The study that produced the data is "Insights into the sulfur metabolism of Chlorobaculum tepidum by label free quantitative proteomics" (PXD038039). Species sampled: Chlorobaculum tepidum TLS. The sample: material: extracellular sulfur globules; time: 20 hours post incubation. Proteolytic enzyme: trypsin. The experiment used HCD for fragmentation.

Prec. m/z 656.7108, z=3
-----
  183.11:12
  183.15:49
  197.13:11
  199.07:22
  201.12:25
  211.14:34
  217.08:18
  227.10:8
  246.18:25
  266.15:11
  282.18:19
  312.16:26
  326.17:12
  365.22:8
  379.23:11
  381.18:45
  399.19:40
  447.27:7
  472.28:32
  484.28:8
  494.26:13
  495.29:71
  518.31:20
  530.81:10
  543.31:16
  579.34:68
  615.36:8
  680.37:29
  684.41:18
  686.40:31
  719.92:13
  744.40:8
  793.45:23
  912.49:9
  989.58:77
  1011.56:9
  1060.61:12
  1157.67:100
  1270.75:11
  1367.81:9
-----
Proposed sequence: ESLSIAPLPAPVLHAPEVK (high, 99%)
Molecular formula: C91H150N22O26 | Calculated monoisotopic mass: 1967.1092 Da | Mass error: +0.7 ppm | Matched intensity: 87% | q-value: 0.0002 | Precursor neutral mass: 1967.111 Da
Peaks accounted for:
1157.67,y(11)
989.58,y(9)
495.29,y(9) 2+
579.34,y(11) 2+
183.15,internal PL-CO
399.19,b(4)-H2O
211.14,internal PL
472.28,y(4)
680.37,y(6)
312.16,b(3)-H2O
246.18,y(2)
201.12,internal SL
793.45,y(7)
199.07,b(2)-H2O
518.31,internal PVLHA
282.18,internal IAP
217.08,b(2)
684.41,y(13) 2+
543.31,y(5)
719.92,y(14) 2+
183.11,internal SL-H2O
1060.61,y(10)
326.17,internal PEV
379.23,internal APLP
197.13,internal PV
1270.75,y(12)
266.15,internal PAP
530.81,y(10) 2+
1367.81,y(13)
227.10,internal PE
615.36,internal PAPVLH
365.22,internal PAPV
447.27,internal PVLH